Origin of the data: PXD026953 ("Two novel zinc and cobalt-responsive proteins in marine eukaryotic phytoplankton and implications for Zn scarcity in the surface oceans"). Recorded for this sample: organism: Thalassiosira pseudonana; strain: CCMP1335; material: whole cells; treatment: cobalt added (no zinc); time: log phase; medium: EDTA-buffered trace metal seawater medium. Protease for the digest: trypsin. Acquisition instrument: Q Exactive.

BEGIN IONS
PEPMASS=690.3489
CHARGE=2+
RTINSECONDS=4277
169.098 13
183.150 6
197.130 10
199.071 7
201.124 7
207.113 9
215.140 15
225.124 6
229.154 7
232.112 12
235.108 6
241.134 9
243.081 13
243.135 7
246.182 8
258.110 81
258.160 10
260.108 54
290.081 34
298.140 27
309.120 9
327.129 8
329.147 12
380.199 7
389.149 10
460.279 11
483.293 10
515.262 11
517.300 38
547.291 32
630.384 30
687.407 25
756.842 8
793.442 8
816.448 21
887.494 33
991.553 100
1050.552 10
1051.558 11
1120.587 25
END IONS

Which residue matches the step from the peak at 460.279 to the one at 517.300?
Gap of 57.021 observed, consistent with residue mass 57.021 for glycine (G).

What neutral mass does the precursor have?
The expression (m/z − 1.00728) × 2 evaluates to 1378.683 Da.

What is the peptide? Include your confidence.
VC[Carbamidomethyl]EPTYLGAELK, secure

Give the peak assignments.
460.279 -> y4 | 517.300 -> y5 | 630.384 -> y6 | 793.442 -> y7 | 991.553 -> y9 | 1120.587 -> y10 | 260.108 -> b2 | 389.149 -> b3 | 232.112 -> a2 | 258.110 -> internal GAE